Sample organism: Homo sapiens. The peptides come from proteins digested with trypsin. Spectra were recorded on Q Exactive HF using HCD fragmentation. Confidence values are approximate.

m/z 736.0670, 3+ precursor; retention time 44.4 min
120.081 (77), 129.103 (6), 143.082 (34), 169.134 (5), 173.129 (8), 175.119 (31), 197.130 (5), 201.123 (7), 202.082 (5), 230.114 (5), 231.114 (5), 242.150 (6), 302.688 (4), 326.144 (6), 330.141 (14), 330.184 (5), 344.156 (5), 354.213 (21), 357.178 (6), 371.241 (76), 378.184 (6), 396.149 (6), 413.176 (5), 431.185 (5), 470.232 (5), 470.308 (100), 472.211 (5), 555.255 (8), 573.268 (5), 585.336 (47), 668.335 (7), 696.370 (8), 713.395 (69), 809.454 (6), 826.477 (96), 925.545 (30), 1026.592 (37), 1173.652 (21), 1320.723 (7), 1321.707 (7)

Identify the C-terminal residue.
R, that is, arginine.

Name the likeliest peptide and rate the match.
(+43.01)-VSNQTLSLFFTVLQDVPVR
Chance of being right: 0.85
Runners-up: another sequence or form (prob. 0.15)

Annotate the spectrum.
175.119  y1
371.241  y3
470.308  y4
585.336  y5
713.395  y6
826.477  y7
925.545  y8
1026.592  y9
1173.652  y10
1320.723  y11
143.082  b1
230.114  b2
344.156  b3
472.211  b4
573.268  b5
354.213  y3-NH3
696.370  y6-NH3
809.454  y7-NH3
326.144  b3-H2O
555.255  b5-H2O
668.335  b6-H2O
169.134  internal VP-CO
173.129  internal LS-CO
197.130  internal VP
201.123  internal LS
202.082  internal SN
242.150  internal LQ
330.141  internal SNQ
357.178  internal LQD
431.185  internal SNQT
120.081  Imm-F